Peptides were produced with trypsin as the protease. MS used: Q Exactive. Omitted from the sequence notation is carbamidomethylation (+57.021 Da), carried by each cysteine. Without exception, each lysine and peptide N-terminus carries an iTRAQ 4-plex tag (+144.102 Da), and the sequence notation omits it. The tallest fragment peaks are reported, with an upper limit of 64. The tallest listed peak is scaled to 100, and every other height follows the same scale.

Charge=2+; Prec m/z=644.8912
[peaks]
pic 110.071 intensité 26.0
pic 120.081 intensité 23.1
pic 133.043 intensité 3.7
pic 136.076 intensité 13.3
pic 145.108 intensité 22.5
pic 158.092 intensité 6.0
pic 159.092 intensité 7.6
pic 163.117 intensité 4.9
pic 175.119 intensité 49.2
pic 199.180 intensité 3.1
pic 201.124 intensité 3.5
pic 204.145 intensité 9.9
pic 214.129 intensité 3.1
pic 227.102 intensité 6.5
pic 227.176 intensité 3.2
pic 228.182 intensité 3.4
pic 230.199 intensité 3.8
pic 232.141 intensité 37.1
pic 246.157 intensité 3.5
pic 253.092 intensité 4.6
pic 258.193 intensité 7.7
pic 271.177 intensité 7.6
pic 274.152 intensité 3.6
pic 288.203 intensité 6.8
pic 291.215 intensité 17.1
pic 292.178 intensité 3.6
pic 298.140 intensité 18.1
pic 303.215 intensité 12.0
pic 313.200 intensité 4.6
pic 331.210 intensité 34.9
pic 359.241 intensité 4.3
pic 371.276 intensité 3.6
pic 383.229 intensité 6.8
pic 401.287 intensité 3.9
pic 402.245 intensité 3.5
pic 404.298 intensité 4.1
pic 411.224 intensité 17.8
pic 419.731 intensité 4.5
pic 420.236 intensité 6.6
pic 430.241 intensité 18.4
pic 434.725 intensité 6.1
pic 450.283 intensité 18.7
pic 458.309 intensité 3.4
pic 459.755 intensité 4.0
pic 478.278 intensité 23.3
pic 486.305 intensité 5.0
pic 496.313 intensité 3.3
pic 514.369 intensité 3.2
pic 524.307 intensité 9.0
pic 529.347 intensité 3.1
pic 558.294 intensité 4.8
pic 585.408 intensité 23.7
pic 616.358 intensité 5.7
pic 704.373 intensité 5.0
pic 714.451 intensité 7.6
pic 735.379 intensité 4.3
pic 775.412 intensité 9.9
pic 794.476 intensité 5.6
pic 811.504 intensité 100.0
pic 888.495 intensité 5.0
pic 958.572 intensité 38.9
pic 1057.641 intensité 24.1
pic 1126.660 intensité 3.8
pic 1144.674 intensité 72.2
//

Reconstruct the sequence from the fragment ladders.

The precursor's neutral mass is 1287.768 Da, given m/z 644.8912 and charge 2+.

y ladder as read from the C-terminus, with water plus a proton (19.018) as the base:
y1 175.119: +156.101 = R
y2 288.203: +113.084 = L/I
y3 401.287: +113.084 = L/I
y4 514.369: +113.082 = L/I
y5 585.408: +71.039 = A
y6 714.451: +129.043 = E
y7 811.504: +97.053 = P
y8 958.572: +147.068 = F
y9 1057.641: +99.069 = V
MH+ minus the last y ion: 231.13 = S with the terminal +144.10

b series from the N-terminal end, starting value H+ (1.007):
b1 232.141: +231.134 = S with the terminal +144.10
b2 331.210: +99.069 = V
b3 478.278: +147.068 = F
b5 704.373: +226.095 = maybe E + P; order not shown
b6 775.412: +71.039 = A
b7 888.495: +113.083 = L/I
Going from the last b ion to the whole peptide (MH+ minus water): 382.27 = an unassigned stretch

This spectrum was matched to SVFPEAIIIR, which has a computed mass of 1287.767 Da. Telling L from I takes more than these masses.

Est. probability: 99%
Marked peaks: 120.081: imm F; 145.108: tag ion; 158.092: y1-NH3; 175.119: y1; 199.180: int. II-CO; 204.145: a1; 227.102: int. PE; 227.176: int. II; 232.141: b1; 271.177: y2-NH3; 288.203: y2; 298.140: int. PEA; 303.215: a2; 313.200: b2-H2O; 331.210: b2; 401.287: y3; 411.224: int. PEAI; 450.283: a3; 478.278: b3; 514.369: y4; 524.307: int. PEAII; 585.408: y5; 704.373: b5; 714.451: y6; 775.412: b6; 794.476: y7-NH3; 811.504: y7; 888.495: b7; 958.572: y8; 1057.641: y9